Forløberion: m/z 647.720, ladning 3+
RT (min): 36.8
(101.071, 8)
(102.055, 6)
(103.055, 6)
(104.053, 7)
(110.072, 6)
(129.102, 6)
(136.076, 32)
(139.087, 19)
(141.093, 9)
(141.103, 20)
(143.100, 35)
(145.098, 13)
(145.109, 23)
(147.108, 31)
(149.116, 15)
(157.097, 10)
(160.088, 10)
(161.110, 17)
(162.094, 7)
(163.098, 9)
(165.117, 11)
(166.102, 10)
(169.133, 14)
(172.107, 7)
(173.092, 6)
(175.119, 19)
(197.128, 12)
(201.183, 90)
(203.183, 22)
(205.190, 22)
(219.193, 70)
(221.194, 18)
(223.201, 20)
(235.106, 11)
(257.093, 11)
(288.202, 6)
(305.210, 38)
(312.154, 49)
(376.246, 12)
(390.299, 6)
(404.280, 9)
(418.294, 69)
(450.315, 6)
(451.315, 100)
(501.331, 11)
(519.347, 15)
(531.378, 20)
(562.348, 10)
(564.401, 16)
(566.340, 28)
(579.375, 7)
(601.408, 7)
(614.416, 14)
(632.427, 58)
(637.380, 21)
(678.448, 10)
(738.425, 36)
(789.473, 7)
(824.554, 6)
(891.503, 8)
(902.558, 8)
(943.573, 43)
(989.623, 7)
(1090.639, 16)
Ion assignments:
305.21 intact tag
312.15 int(PVD)
390.30 a1
418.29 b1
451.32 y1
501.33 b2-H2O
519.35 b2
566.34 y2
614.42 b3-H2O
632.43 b3
637.38 y3
738.43 y4
943.57 b6
1090.64 b7
Ranked matches: {"[+304.2054]-ITLPVDFITADK[+304.2054]": "high, 99%"}
Mods: an iTRAQ 8-plex tag on the N-terminus and an iTRAQ 8-plex tag on K12
Bonds covered: 9 of 11
Neutral mass: 1940.138 Da

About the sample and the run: Species: Acanthochromis polyacanthus. Sample conditions: material: whole brain; time: juvenile, 5 weeks old; extract: protein, tryptic peptides, SCX fractionated; mixed channels: control and elevated CO2 (short-term, long-term, inter-generational) for sensitive and tolerant parental phenotypes. Enzymatic digestion was performed using trypsin. The spectra were recorded on Q Exactive HF.